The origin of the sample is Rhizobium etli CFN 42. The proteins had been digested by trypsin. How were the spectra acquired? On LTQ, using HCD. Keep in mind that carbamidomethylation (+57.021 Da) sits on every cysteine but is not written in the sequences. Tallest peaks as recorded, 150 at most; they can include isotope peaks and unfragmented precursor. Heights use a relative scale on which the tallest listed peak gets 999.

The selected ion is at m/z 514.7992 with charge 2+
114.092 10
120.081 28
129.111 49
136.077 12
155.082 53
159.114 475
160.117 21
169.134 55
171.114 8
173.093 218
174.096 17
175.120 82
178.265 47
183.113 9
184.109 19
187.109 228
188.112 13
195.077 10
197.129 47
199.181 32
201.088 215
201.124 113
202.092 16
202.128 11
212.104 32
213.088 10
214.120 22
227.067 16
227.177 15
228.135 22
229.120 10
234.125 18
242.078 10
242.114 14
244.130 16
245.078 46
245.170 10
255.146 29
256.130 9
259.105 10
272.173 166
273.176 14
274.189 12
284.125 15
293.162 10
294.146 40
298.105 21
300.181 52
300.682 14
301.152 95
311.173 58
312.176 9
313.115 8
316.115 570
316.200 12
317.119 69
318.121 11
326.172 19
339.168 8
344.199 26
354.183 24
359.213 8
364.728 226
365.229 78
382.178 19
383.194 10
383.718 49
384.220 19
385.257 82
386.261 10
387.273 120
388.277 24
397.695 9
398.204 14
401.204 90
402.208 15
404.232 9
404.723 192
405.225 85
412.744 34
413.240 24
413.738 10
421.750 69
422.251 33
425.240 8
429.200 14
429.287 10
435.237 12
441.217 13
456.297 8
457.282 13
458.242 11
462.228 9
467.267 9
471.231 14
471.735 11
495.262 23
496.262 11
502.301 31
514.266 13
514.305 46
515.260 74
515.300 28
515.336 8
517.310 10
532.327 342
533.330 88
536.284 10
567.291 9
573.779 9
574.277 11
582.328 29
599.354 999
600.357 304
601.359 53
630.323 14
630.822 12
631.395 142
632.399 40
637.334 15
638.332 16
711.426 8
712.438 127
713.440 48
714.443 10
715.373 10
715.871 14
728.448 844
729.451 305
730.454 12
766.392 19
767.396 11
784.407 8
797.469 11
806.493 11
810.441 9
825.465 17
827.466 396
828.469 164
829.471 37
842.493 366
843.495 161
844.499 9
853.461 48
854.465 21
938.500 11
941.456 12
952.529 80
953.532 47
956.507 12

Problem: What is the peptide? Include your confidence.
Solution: SVNPVFIPR (0.99)

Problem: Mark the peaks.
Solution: 175.120 -> y1, 272.173 -> y2, 385.257 -> y3, 532.327 -> y4, 631.395 -> y5, 316.200 -> y5(2+), 728.448 -> y6, 364.728 -> y6(2+), 842.493 -> y7, 421.750 -> y7(2+), 187.109 -> b2, 301.152 -> b3, 398.204 -> b4, 255.146 -> y2-NH3, 711.426 -> y6-NH3, 825.465 -> y7-NH3, 413.240 -> y7-NH3(2+), 284.125 -> b3-NH3, 159.114 -> a2, 169.134 -> int PV-CO, 184.109 -> int NP-CO, 197.129 -> int PV, 212.104 -> int NP, 214.120 -> int VN, 311.173 -> int VNP, 344.199 -> int PVF, 457.282 -> int PVFI, 458.242 -> int NPVF, 120.081 -> Imm-F, 160.117 -> a2+i, 188.112 -> b2+i, 273.176 -> y2+i, 312.176 -> int VNP+i, 365.229 -> y6(2+)+i, 386.261 -> y3+i, 413.738 -> y7-NH3(2+)+i, 422.251 -> y7(2+)+i, 533.330 -> y4+i, 632.399 -> y5+i, 729.451 -> y6+i, 730.454 -> y6+2i, 843.495 -> y7+i, 844.499 -> y7+2i
Probably mixed in: AEDIPDLVR, charge 2, m/z 514.28; its peaks: 201.088 -> b2, 274.189 -> y2, 316.115 -> b3, 387.273 -> y3, 429.200 -> b4, 502.301 -> y4, 599.354 -> y5, 712.438 -> y6, 827.466 -> y7, 956.507 -> y8